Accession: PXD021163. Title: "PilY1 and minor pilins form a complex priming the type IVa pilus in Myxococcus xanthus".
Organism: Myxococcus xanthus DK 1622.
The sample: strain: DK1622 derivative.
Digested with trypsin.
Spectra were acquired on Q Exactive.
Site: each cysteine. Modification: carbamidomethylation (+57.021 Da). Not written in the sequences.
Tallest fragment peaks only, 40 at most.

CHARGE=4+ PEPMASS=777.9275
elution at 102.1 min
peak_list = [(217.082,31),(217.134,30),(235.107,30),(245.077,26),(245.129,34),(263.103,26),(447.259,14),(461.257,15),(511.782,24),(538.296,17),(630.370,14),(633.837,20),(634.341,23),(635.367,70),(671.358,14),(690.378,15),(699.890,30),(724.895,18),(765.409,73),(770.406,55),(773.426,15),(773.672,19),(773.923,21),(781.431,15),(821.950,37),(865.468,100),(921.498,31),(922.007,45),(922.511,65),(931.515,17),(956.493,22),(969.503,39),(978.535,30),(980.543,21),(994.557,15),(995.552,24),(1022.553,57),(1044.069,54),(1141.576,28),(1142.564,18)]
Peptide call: GLFGVRPGHTPFLSLMEPGALTLIESGRR 0.90
Modified residues: none; Formula: C140H226N40O38S; Theoretical neutral mass: 3107.6702 Da; Precursor mass error: +3.4 ppm; Matched intensity: 71%; Cleavages seen: 10 of 28; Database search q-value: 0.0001; Protein's organism: Myxococcus xanthus; Measured neutral mass: 3107.681 Da; Stretches of unproven order: G1-R6, P7-H9, P18-R29
Assignments: int ES at 217.082, int PF-CO at 217.134, int PF at 245.129, b_9^2+ at 461.257, b_10^2+ at 511.782, b_6 at 630.370, b_12^2+ at 633.837, b_12^2+ isotope at 634.341, y_12^2+ at 635.367, b_13^2+ at 690.378, y_13^2+ at 699.890, b_14-H2O^2+ at 724.895, y_14^2+ at 765.409, p-H2O^4+ at 773.426, p-NH3^4+ at 773.672, p-NH3^4+ isotope at 773.923, b_15-H2O^2+ at 781.431, y_15^2+ at 821.950, y_16^2+ at 865.468, b_9 at 921.498, y_17^2+ at 922.007, y_17^2+ isotope at 922.511, a_10 at 994.557, y_18^2+ at 995.552, b_10 at 1022.553, y_19^2+ at 1044.069